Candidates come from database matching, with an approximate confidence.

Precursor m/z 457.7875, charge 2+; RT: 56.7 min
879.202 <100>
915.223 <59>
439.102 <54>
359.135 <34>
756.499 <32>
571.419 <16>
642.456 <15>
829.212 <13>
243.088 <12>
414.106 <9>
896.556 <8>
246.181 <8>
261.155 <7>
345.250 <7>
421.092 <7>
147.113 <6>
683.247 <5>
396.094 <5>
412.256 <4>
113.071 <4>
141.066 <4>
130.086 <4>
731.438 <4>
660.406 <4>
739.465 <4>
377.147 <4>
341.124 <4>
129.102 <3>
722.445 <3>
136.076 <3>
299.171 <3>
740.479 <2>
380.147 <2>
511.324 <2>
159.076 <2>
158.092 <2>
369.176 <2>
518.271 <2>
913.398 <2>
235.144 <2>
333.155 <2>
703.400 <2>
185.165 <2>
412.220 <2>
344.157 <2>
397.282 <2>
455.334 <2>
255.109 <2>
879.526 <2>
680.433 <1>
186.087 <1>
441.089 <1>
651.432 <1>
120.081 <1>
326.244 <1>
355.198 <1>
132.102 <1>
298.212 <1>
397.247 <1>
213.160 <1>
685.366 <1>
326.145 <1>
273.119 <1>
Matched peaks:
756.499,y7
571.419,y5
642.456,y6
246.181,y2
345.250,y3
147.113,y1
412.256,internal NALL
141.066,b2-H2O
130.086,y1-NH3
739.465,y7-NH3
129.102,y1-H2O
299.171,internal NAL
159.076,b2
344.157,b4
397.282,internal ALLV
255.109,b3-H2O
326.244,internal LLV
298.212,internal ALL
326.145,b4-H2O
273.119,b3
Candidates, best first:
1. GTNALLVVK (prob. 0.99)
Modified residues: none; Calculated monoisotopic mass: 913.5597 Da; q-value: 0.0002; From protein: RNA polymerase II-associated factor 1 homolog (PAF1, Q8N7H5); Protein positions: 344-352; Species: Homo sapiens; Neutral mass: 913.560 Da; Residues whose order the peaks leave open: G1-T2

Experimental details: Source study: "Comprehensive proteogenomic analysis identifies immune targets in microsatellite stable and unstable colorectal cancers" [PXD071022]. The analysed material came from Homo sapiens. HLA class I immunopeptidomics of primary colorectal tumours was combined with matched RNA-seq. The aim was to find tumour-associated and aberrantly expressed tumour-specific antigens, and to test whether microsatellite-stable tumours are antigen poor compared with microsatellite-unstable ones. Each tumour gave one immunoprecipitation, injected twice. Experimental condition: material: primary tumor tissue (colon); clinical group: gastrointestinal stromal tumor; extract: HLA class I peptides (W6/32 immunoprecipitation). Digestion: none; peptides measured without protease treatment. Spectra from Orbitrap Ascend.